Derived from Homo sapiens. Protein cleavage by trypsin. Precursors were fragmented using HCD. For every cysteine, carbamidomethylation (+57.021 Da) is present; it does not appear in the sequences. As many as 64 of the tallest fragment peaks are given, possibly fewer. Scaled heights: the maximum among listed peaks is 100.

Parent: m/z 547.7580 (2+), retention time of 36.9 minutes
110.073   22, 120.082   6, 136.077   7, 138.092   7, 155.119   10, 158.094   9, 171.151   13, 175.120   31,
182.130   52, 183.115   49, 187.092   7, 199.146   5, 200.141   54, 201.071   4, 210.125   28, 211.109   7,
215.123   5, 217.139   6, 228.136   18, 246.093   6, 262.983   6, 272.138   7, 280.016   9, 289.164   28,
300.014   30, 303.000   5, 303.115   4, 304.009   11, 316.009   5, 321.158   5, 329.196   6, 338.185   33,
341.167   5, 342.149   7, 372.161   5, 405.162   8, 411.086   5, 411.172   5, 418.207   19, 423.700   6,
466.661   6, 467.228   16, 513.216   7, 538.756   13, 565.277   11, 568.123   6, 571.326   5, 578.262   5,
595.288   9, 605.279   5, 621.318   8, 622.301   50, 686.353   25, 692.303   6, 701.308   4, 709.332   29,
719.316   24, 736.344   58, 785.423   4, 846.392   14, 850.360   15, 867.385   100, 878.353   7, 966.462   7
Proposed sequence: QVMNGFQ[Deamidated]NR (firm)
PTMs: deamidation on Q7 | Molecular formula: C45H71N15O15S | Theoretical neutral mass: 1093.4975 Da | Error: +3.6 ppm | Share of listed intensity explained: 52% | From protein: Procathepsin L (CTSL, P07711) | Precursor neutral mass: 1093.501 Da
Peaks accounted for: F immonium 120.082, y1-NH3 158.094, y1 175.120, a2 200.141, b2-H2O 210.125, b2-NH3 211.109, b2 228.136, MN internal 246.093, y2-NH3 272.138, y2 289.164, MNG internal 303.115, b3-H2O 341.167, b3-NH3 342.149, y3 418.207, b5-NH3 513.216, p-H2O²⁺ 538.756, y4 565.277, y5-NH3 605.279, y5 622.301, y6-NH3 719.316, y6 736.344, y7-NH3 850.360, y7 867.385, y8 966.462